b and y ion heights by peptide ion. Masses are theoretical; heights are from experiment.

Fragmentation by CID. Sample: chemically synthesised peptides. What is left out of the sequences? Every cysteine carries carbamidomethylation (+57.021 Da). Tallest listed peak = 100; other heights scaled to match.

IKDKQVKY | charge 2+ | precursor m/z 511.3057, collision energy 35
182.081(5) (y1)
242.186(7) (b2)
269.155(3) (y4++)
310.176(10) (y2)
357.213(7) (b3)
390.716(2) (y6++)
409.245(2) (y3)
420.769(100) (b7++)
454.764(27) (y7++)
485.308(8) (b4)
537.303(2) (y4)
613.367(3) (b5)
665.398(10) (y5)
712.435(24) (b6)
780.425(37) (y6)
840.530(5) (b7)
908.520(2) (y7)

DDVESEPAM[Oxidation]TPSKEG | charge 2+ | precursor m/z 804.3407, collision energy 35
330.130(5) (b3)
333.177(2) (y3)
420.209(1) (y4)
459.172(12) (b4)
517.262(33) (y5)
531.742(2) (y10++)
546.204(6) (b5)
575.258(1) (y11++)
618.309(30) (y6)
639.780(13) (y12++)
675.247(27) (b6)
689.314(13) (y13++)
702.303(2) (b13++)
746.827(4) (y14++)
765.345(5) (y7)
766.825(30) (b14++)
772.300(11) (b7)
836.382(2) (y8)
843.337(2) (b8)
933.435(100) (y9)
990.372(25) (b9)
1062.477(13) (y10)
1091.420(32) (b10)
1149.509(29) (y11)
1275.505(2) (b12)
1278.552(14) (y12)
1403.599(6) (b13)

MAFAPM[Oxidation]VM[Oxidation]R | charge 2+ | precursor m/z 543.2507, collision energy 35
175.119(7) (y1)
203.085(8) (b2)
284.633(17) (y4++)
322.154(5) (y2)
350.153(34) (b3)
368.678(2) (y6++)
421.190(37) (b4)
442.212(71) (y7++)
477.730(5) (y8++)
518.243(1) (b5)
568.258(1) (y4)
665.311(100) (y5)
736.348(35) (y6)
764.347(2) (b7)
883.416(21) (y7)
911.382(3) (b8)
954.454(4) (y8)

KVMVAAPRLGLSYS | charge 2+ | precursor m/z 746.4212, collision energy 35
228.171(2) (b2)
269.113(1) (y2)
356.145(1) (y3)
359.211(5) (b3)
458.280(14) (b4)
469.229(1) (y4)
483.799(2) (b9++)
512.310(3) (b10++)
526.251(2) (y5)
529.317(18) (b5)
568.852(7) (b11++)
600.354(33) (b6)
612.368(12) (b12++)
639.335(2) (y6)
682.374(2) (y13++)
693.900(49) (b13++)
697.407(2) (b7)
795.436(3) (y7)
853.508(3) (b8)
892.489(100) (y8)
963.526(71) (y9)
966.592(5) (b9)
1023.613(2) (b10)
1034.563(98) (y10)
1133.631(38) (y11)
1136.697(6) (b11)
1223.729(2) (b12)
1264.672(65) (y12)
1363.740(23) (y13)

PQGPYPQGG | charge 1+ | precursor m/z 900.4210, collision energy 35
283.140(3) (b3)
358.172(55) (y4)
521.235(9) (y5)
543.256(56) (b5)
618.288(17) (y6)
640.309(6) (b6)
675.310(100) (y7)
768.367(54) (b7)
803.368(7) (y8)
825.389(11) (b8)